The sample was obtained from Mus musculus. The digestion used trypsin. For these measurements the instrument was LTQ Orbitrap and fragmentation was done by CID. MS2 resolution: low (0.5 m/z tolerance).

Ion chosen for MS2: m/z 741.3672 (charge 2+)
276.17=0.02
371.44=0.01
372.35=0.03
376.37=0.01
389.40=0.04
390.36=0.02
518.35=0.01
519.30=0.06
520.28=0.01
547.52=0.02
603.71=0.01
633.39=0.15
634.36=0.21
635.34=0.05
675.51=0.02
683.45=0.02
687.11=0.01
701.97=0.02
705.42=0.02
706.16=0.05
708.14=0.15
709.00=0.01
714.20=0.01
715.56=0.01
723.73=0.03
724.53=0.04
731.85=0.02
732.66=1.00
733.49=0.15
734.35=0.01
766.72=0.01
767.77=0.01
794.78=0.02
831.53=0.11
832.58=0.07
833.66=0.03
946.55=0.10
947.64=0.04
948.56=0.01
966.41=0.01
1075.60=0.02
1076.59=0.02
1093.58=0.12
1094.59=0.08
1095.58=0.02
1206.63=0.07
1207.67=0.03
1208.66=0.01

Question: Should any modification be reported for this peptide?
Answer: No, nothing to report.

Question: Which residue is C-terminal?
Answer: Lysine, i.e. K.

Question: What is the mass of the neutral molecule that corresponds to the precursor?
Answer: Applying (m/z − 1.00728) × 2 yields 1480.720 Da.

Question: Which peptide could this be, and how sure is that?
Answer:
* QFIFDVVNEGGEK: 0.99

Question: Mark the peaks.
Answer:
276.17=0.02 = unassigned
371.44=0.01 = unassigned
372.35=0.03 = unassigned
376.37=0.01 = unassigned
389.40=0.04 = b3
390.36=0.02 = unassigned
518.35=0.01 = unassigned
519.30=0.06 = unassigned
520.28=0.01 = unassigned
547.52=0.02 = y10++
603.71=0.01 = unassigned
633.39=0.15 = y6 or b5-H2O
634.36=0.21 = b5-NH3
635.34=0.05 = b5-NH3 iso1
675.51=0.02 = unassigned
683.45=0.02 = unassigned
687.11=0.01 = unassigned
701.97=0.02 = unassigned
705.42=0.02 = unassigned
706.16=0.05 = unassigned
708.14=0.15 = unassigned
709.00=0.01 = unassigned
714.20=0.01 = unassigned
715.56=0.01 = unassigned
723.73=0.03 = unassigned
724.53=0.04 = unassigned
731.85=0.02 = unassigned
732.66=1.00 = precursor-H2O++
733.49=0.15 = unassigned
734.35=0.01 = unassigned
766.72=0.01 = unassigned
767.77=0.01 = unassigned
794.78=0.02 = unassigned
831.53=0.11 = y8
832.58=0.07 = unassigned
833.66=0.03 = unassigned
946.55=0.10 = y9
947.64=0.04 = y9 iso1
948.56=0.01 = unassigned
966.41=0.01 = unassigned
1075.60=0.02 = unassigned
1076.59=0.02 = unassigned
1093.58=0.12 = y10
1094.59=0.08 = y10 iso1
1095.58=0.02 = unassigned
1206.63=0.07 = unassigned
1207.67=0.03 = unassigned
1208.66=0.01 = unassigned

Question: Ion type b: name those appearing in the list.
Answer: b3.